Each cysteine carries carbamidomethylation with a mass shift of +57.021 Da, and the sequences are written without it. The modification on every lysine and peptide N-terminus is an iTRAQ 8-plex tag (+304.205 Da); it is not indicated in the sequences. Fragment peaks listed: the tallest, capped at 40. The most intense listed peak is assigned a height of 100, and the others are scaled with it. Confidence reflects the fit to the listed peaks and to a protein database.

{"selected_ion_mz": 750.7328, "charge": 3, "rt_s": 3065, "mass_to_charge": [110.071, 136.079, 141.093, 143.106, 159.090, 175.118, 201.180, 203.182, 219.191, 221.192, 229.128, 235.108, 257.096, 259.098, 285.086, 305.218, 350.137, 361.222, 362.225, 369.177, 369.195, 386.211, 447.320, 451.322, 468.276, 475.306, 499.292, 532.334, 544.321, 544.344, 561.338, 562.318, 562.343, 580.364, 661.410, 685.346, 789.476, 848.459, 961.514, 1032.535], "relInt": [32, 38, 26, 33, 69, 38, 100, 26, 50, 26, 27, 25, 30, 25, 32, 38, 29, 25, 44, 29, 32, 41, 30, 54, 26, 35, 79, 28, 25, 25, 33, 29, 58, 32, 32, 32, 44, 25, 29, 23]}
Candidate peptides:
* GLSVQQWDAIYADLPNR, very strong
Calculated mass: 2249.1747 Da
Cleavages seen: 11 of 16
Protein: Phosphoacetylglucosamine mutase (Pgm3, A6I1U8)
Residues: 434-450
Organism: Rattus norvegicus
Precursor neutral mass: 2249.177 Da
Annotated peaks: 175.118 is y1, 386.211 is y3, 499.292 is y4, 685.346 is y6, 961.514 is y8, 1032.535 is y9, 362.225 is b1, 475.306 is b2, 562.343 is b3, 661.410 is b4, 789.476 is b5, 369.177 is y3-NH3, 447.320 is a2, 159.090 is imm. W

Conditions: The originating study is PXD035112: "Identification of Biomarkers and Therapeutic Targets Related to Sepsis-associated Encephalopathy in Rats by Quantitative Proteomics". Sample origin: Rattus norvegicus. Recorded for this sample: strain: Sprague-Dawley; material: whole brain tissue; time: 24 h after surgery; mixed groups: cecal ligation and puncture sepsis and sham surgery. The peptides come from proteins digested with trypsin. Analysis was carried out on TripleTOF 5600.